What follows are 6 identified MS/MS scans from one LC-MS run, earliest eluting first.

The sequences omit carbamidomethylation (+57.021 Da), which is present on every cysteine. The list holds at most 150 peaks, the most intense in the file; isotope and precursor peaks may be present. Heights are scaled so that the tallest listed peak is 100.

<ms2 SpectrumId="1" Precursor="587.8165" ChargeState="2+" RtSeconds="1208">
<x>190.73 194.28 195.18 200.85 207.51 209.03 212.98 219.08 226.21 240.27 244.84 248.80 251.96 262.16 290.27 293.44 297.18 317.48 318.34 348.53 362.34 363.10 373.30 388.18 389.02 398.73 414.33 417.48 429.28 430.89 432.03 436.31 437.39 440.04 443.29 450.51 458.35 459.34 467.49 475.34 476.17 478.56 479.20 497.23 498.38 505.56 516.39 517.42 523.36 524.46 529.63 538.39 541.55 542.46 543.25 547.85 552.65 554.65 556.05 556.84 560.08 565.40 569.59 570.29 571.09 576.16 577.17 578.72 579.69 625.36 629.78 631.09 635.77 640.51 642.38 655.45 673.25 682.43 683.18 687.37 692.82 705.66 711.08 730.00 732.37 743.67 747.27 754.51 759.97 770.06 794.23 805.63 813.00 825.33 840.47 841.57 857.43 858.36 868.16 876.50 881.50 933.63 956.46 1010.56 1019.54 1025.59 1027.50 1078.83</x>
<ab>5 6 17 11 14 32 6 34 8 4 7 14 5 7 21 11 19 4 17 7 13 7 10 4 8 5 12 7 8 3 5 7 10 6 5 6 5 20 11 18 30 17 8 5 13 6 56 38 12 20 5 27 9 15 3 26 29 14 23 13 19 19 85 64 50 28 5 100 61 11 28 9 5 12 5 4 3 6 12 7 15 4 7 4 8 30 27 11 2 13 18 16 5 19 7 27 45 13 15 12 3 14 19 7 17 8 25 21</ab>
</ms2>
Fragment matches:
  219.08 b2
  290.27 a3
  318.34 b3
  388.18 y4
  414.33 b4-H2O
  459.34 y5
  516.39 y6
  578.72 prec-H2O++
  642.38 b6-NH3
  743.67 y8
  857.43 y9
  956.46 y10
  1027.50 y11
Leading candidate: M(ox)AVNNLGAAGIK [99%]

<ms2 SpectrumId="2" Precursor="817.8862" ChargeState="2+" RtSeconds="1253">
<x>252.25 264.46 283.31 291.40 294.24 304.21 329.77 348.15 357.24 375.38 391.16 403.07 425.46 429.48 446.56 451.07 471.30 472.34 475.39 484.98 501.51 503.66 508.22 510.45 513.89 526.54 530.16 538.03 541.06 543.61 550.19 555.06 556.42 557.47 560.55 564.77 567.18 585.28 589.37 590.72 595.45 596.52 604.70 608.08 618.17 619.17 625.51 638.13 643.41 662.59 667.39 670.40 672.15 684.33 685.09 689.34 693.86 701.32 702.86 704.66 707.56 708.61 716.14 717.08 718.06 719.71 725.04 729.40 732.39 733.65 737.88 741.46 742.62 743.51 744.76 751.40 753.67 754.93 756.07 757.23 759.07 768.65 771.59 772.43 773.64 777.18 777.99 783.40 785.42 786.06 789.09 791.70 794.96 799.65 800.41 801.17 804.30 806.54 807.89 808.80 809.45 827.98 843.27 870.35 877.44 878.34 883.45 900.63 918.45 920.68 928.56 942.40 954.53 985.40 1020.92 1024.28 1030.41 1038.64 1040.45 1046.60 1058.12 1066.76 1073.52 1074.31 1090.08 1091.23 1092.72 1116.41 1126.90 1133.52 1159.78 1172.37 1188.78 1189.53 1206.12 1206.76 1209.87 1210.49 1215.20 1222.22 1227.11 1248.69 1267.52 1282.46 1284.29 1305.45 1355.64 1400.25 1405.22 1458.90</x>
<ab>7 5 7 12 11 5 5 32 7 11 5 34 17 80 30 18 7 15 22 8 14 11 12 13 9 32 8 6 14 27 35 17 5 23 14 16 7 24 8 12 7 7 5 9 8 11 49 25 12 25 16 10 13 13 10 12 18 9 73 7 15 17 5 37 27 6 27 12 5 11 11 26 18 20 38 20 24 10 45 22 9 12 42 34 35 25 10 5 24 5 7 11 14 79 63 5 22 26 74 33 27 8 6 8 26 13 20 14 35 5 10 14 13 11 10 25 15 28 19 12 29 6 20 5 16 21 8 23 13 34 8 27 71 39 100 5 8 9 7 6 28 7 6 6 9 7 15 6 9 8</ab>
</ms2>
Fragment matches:
  403.07 y7++
  429.48 y4
  585.28 b6-H2O
  702.86 y13++
  717.08 b7
  804.30 y7
  918.45 y8
  1133.52 y10
  1248.69 y11
  1305.45 y12
Leading candidate: VMVGDTNNNFNPNAK [95%]

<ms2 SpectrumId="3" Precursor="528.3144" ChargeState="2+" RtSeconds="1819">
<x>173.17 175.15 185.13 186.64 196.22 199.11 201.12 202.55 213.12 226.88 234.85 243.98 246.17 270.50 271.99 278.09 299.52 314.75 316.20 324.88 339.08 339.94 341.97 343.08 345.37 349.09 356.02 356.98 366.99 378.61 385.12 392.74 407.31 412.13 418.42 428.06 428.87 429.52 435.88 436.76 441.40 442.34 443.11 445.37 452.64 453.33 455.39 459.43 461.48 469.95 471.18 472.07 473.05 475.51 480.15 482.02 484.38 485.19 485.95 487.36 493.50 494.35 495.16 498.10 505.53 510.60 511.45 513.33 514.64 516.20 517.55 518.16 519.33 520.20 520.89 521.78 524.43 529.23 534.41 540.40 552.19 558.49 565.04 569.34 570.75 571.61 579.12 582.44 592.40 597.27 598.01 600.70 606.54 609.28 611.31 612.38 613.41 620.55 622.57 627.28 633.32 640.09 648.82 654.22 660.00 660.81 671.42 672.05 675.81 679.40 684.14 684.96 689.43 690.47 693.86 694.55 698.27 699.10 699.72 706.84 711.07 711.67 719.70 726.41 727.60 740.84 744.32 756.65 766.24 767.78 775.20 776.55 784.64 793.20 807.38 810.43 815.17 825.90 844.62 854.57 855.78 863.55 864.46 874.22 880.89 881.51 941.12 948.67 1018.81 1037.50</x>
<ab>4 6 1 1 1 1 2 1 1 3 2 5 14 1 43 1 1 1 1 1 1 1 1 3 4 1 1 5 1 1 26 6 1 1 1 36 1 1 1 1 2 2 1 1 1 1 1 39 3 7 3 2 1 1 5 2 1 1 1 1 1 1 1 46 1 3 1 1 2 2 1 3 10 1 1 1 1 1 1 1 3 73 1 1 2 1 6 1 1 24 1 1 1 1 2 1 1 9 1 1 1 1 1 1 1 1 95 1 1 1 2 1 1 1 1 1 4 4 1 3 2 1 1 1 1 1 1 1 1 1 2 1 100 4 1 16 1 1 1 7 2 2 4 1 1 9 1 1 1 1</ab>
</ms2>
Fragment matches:
  173.17 b2
  175.15 y1
  246.17 y2
  271.99 b3
  345.37 y3
  385.12 b4
  392.74 y7++
  459.43 y4
  480.15 b5-H2O
  498.10 b5
  519.33 prec-H2O++
  558.49 y5
  597.27 b6
  671.42 y6
  784.64 y7
  810.43 b8
  863.55 b9-H2O
  864.46 b9-NH3
  881.51 b9
Leading candidate: DGVILVNVAR [99%]

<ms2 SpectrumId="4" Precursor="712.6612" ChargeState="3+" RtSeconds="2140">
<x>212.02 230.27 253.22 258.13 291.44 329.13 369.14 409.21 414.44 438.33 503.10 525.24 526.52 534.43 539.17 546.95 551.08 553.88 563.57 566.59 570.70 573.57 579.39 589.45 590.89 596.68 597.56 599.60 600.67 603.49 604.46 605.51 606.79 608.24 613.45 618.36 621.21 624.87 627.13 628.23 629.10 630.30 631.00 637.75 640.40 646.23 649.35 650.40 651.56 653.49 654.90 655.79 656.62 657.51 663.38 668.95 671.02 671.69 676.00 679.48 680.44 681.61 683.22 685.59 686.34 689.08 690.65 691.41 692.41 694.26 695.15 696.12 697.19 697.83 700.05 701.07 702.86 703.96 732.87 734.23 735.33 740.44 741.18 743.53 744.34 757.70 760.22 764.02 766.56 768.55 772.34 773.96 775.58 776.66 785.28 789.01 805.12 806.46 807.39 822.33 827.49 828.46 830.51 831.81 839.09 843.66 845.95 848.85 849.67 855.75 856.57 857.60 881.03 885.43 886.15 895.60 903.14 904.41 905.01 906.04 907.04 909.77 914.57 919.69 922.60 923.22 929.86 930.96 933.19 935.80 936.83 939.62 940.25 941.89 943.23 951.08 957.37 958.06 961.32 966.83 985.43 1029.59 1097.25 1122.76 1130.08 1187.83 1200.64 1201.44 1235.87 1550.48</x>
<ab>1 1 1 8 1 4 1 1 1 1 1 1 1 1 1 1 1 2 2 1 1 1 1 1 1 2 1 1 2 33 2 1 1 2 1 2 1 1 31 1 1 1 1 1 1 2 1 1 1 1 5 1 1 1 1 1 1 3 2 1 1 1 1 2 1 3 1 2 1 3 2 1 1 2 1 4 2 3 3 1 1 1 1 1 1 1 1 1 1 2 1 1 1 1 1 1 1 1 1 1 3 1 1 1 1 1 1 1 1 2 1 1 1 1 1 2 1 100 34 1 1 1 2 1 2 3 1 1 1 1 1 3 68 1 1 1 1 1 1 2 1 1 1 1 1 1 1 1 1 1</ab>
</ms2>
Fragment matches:
  258.13 b2
  329.13 b3
  603.49 y15+++
  627.13 y16+++
  689.08 y17+++
  855.75 y14++
  904.41 y15++
  940.25 y16++
Leading candidate: AWAPCAEDLWEQAPHAQR [90%]

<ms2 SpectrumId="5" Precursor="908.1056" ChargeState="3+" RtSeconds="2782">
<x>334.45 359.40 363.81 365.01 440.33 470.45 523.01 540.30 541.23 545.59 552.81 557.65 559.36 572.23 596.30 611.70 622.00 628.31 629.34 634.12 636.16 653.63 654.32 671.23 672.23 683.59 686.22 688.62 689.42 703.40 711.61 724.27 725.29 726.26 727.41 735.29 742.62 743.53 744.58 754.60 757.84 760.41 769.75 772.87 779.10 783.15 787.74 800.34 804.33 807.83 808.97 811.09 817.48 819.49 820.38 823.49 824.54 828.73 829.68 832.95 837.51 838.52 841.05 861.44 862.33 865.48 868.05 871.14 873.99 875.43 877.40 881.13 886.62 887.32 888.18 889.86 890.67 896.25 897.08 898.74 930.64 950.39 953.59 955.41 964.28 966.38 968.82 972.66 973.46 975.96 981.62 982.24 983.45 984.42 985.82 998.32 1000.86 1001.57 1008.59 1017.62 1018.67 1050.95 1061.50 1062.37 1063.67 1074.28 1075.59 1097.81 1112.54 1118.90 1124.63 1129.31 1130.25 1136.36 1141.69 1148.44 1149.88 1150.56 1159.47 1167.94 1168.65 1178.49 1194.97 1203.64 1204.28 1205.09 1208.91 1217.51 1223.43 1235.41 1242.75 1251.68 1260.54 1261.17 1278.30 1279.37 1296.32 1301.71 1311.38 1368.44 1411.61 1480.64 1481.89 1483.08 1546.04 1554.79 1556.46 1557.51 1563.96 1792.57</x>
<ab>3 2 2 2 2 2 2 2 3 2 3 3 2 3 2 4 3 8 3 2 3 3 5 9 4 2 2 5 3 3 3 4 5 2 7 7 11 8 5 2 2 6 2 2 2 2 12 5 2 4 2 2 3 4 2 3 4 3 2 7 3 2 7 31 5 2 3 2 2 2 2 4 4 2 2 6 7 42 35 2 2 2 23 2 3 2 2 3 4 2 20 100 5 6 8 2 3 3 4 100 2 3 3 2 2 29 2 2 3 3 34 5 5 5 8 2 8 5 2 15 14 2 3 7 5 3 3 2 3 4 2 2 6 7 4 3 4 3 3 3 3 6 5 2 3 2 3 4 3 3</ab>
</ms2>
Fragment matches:
  671.23 b7-H2O
  760.41 b8
  787.74 y14++
  817.48 b9
  861.44 y15++
  953.59 y17++
  982.24 y18++
  1001.57 b11
  1017.62 y19++
  1074.28 y20++
  1124.63 y21++
  1167.94 y22++
Leading candidate: MANASTIAGIAFSNAFLGVCHSM(ox)AHK [99%]

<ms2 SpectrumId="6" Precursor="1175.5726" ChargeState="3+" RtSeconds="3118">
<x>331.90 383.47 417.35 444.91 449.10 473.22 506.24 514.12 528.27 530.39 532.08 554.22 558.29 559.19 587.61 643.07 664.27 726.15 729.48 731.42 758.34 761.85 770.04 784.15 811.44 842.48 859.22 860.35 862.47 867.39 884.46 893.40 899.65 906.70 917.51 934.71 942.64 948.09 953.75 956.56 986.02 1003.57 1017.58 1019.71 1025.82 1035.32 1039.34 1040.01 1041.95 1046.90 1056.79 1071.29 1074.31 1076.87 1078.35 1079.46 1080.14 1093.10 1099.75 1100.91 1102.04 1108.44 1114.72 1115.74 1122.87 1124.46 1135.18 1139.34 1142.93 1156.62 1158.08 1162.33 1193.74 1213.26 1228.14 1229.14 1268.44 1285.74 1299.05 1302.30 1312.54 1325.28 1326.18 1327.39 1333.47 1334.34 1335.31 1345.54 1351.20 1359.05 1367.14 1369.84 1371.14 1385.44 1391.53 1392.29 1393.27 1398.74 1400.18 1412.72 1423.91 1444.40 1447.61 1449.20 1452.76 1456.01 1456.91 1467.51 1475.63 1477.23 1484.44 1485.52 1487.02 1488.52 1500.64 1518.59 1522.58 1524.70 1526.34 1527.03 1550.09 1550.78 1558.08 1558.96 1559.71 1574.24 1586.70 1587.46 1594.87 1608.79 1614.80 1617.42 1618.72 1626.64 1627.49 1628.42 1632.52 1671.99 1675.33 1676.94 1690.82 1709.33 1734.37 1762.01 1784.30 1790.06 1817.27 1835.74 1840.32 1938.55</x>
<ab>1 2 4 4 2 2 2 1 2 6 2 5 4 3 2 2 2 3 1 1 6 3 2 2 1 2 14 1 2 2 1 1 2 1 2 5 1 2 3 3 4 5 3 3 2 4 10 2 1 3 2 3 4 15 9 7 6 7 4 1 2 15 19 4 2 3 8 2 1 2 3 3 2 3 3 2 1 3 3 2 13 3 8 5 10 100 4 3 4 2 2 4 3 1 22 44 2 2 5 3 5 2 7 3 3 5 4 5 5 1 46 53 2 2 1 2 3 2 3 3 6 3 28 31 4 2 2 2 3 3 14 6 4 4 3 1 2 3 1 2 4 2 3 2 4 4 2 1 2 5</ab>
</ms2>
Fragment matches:
  417.35 y4
  558.29 b5
  859.22 b8
  860.35 b8 isotope
  956.56 b9
  1076.87 y29+++
  1078.35 y19++
  1108.44 y30-H2O+++
  1135.18 y20++
  1228.14 y22++
  1312.54 b24-H2O++
  1333.47 y24++
  1369.84 b13
  1391.53 y25++
  1484.44 y27++
  1558.08 y28++
Leading candidate: ALLLFGEDPNADLSGYDFLM(ox)VQDTHLTDAAQK [99%]

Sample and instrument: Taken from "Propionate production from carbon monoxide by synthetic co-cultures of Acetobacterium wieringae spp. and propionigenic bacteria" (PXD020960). Species listed for the study: Acetobacterium wieringae and Anaerotignum neopropionicum DSM 3847. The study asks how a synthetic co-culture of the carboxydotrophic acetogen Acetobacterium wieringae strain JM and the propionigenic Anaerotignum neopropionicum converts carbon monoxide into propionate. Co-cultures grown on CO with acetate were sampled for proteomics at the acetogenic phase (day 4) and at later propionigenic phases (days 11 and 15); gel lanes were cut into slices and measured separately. Protease used: trypsin. The measurements used LTQ Orbitrap as the mass spectrometer and CID for fragmentation. Fragments were measured at unit resolution, so match them within 0.5 m/z.